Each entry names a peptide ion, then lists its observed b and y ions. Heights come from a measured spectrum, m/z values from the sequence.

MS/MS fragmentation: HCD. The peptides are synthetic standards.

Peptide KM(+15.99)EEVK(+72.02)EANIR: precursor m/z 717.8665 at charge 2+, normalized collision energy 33
175.119	26	y1
276.138	28	b2
288.203	6	y2
401.725	1	y6 2+
402.246	7	y3
405.180	12	b3
451.259	2	y7 2+
473.283	27	y4
534.223	4	b4
602.326	36	y5
633.291	4	b5
653.819	4	y10 2+
802.442	70	y6
833.407	3	b6
901.510	49	y7
962.450	2	b7
1030.553	45	y8
1033.487	2	b8
1147.530	3	b9
1159.595	100	y9
1260.614	1	b10
1306.631	23	y10

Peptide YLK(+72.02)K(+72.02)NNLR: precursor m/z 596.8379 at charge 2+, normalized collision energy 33
175.119	19	y1
258.648	1	y4 2+
277.155	6	b2
288.203	9	y2
402.246	7	y3
458.764	20	y6 2+
477.271	12	b3
515.306	7	y7 2+
516.289	34	y4
716.405	63	y5
916.521	100	y6
1029.605	16	y7

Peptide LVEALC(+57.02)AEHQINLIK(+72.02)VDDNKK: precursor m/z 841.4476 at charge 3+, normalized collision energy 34
147.113	20	y1
213.160	100	b2
275.208	11	y2
342.202	39	b3
389.251	31	y3
413.239	25	b4
459.748	16	y7 2+
504.278	30	y4
516.290	6	y8 2+
526.324	6	b5
619.305	40	y5
718.373	51	y6
818.954	18	y13 2+
883.476	6	y14 2+
918.489	99	y7
918.994	11	y15 2+
1031.573	46	y8
1144.657	17	y9
1258.700	35	y10
1371.784	24	y11
1499.843	17	y12
1636.902	12	y13

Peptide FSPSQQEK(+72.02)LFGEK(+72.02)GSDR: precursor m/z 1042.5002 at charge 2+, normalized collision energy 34
175.119	49	y1
235.108	7	b2
434.199	21	y4
634.315	30	y5
763.358	11	y6
820.380	87	y7
925.450	17	y15 2+
967.448	100	y8
1080.532	68	y9
1280.648	51	y10
1409.691	43	y11
1537.749	31	y12
1665.808	9	y13
1752.840	10	y14

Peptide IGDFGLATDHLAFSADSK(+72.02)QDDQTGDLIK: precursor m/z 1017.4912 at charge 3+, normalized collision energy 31
147.113	100	y1
171.113	56	b2
187.144	7	y3 2+
260.197	17	y2
286.140	52	b3
373.281	5	y3
433.208	24	b4
488.308	12	y4
490.230	12	b5
545.329	25	y5
566.778	3	y10 2+
646.377	31	y6
710.352	11	y12 2+
723.357	3	b14 2+
816.389	22	b16 2+
846.900	25	y15 2+
889.463	30	y8
959.963	5	b18 2+
1004.490	89	y9
1132.548	38	y10
1139.019	7	b21 2+
1140.568	2	b11
1189.061	5	y21 2+
1211.605	20	b12
1224.580	41	y22 2+
1253.572	1	b23 2+
1309.633	11	y24 2+
1332.664	32	y11
1358.674	7	b13
1419.696	11	y12
1440.680	3	y26 2+
1469.191	24	y27 2+
1516.743	8	b15
1534.723	3	y13

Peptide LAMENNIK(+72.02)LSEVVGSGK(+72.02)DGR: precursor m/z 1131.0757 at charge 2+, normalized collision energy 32
175.119	32	y1
185.128	5	b2
232.140	22	y2
316.169	19	b3
347.167	10	y3
445.212	20	b4
559.254	12	b5
581.789	12	y11 2+
604.305	14	y5
673.297	15	b6
691.337	17	y6
748.358	100	y7
786.381	41	b7
829.427	5	b15 2+
847.427	69	y8
946.495	15	y9
986.498	21	b8
1074.534	1	y19 2+
1075.538	24	y10
1099.582	14	b9
1162.570	99	y11
1275.654	62	y12
1315.656	3	b11
1475.770	58	y13
1588.854	7	y14
1714.868	2	b16

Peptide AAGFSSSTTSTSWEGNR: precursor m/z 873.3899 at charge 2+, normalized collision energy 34
143.081	27	b2
175.119	30	y1
200.103	65	b3
289.162	11	y2
346.183	52	y3
347.171	11	b4
434.203	13	b5
475.226	23	y4
661.305	23	y5
748.337	44	y6
849.385	25	y7
936.417	66	y8
1037.465	73	y9
1138.512	68	y10
1225.544	86	y11
1312.576	76	y12
1399.608	100	y13
1400.596	83	b14

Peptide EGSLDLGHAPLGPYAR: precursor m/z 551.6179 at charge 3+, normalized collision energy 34
175.119	26	y1
187.071	4	b2
246.156	6	y2
253.640	7	y4 2+
274.103	3	b3
282.150	3	y5 2+
387.219	3	y7 2+
409.219	11	y3
491.267	10	y9 2+
506.272	13	y4
519.778	6	y10 2+
563.294	34	y5
576.320	7	y11 2+
633.833	16	y12 2+
676.378	14	y6
690.375	3	y13 2+
733.891	4	y14 2+
762.402	3	y15 2+
773.430	100	y7
844.468	37	y8
981.526	4	y9
1038.548	7	y10

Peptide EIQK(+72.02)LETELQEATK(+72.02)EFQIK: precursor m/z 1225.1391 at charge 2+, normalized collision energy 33
147.113	46	y1
243.134	50	b2
260.197	24	y2
371.193	76	b3
535.324	95	y4
571.309	100	b4
664.366	80	y5
684.393	39	b5
965.530	62	y7
1036.567	70	y8
1165.610	79	y9
1293.668	91	y10
1406.753	75	y11
1636.843	57	y13
1765.885	46	y14